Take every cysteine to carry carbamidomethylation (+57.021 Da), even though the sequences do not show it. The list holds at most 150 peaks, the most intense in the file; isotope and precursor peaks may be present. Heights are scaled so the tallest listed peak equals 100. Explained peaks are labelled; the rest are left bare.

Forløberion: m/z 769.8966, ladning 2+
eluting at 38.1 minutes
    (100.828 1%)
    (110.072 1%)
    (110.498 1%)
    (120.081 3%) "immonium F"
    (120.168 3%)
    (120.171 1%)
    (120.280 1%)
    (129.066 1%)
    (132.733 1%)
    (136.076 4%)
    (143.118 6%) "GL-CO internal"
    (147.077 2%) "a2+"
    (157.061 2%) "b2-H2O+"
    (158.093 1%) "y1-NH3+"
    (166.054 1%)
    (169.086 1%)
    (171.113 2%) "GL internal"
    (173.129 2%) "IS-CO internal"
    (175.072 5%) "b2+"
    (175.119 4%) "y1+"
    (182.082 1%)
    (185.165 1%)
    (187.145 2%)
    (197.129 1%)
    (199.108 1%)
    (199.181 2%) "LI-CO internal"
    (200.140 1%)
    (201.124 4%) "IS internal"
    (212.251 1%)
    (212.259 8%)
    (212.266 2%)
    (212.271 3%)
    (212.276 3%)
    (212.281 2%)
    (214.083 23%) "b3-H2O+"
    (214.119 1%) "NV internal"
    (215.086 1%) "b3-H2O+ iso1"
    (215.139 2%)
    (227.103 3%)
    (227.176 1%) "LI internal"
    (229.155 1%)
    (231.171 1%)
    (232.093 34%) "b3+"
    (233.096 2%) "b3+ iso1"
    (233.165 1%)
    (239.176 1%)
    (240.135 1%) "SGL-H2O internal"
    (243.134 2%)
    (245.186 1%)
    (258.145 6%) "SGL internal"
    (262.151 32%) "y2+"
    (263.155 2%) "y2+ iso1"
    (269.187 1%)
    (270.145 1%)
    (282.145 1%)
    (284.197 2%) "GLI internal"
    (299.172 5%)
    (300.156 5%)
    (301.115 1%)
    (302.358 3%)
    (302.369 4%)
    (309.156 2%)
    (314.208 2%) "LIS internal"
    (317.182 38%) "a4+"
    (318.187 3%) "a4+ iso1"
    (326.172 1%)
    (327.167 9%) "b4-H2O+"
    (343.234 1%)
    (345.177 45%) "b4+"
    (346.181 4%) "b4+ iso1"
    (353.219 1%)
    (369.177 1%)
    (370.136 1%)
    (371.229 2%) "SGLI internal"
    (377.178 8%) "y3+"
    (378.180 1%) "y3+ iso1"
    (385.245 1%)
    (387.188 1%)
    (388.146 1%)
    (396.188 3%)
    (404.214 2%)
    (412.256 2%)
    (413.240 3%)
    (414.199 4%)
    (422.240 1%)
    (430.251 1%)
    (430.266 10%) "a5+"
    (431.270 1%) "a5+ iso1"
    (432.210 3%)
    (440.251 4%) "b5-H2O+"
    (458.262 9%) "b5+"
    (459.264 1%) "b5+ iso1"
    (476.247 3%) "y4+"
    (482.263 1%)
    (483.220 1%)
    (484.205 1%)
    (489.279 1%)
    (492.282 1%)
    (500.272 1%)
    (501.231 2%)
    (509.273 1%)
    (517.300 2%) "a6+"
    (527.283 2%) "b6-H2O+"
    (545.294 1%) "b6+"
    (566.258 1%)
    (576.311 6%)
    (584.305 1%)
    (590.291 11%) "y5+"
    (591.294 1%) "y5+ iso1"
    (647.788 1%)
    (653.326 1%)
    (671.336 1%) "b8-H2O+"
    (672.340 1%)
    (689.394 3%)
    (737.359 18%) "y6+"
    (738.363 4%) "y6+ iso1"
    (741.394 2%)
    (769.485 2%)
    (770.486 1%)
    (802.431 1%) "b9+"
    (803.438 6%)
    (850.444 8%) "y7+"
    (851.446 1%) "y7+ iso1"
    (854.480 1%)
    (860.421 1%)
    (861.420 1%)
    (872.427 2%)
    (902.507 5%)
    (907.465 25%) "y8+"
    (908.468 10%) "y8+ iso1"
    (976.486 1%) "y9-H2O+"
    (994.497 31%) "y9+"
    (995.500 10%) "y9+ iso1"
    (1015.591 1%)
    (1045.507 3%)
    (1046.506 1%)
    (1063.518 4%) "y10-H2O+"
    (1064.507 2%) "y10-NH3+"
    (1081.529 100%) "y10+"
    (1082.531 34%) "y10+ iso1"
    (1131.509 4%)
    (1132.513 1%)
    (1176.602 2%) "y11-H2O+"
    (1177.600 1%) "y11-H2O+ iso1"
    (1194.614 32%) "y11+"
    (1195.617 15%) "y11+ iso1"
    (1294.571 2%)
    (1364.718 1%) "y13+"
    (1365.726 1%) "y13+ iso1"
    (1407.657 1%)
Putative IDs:
#1 SSGLISSGLFNVDSR (0.99)
Chemical formula: C65H107N19O24
Calculated monoisotopic mass: 1537.7736 Da
Intensity explained: 80%
Backbone bonds with an ion: 13 of 14
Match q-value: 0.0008

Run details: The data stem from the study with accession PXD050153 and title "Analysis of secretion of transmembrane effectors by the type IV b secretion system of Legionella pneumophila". Sampled organism(s): Legionella pneumophila. Protein cleavage by trypsin. The spectra come from Q Exactive, and fragmentation was by HCD.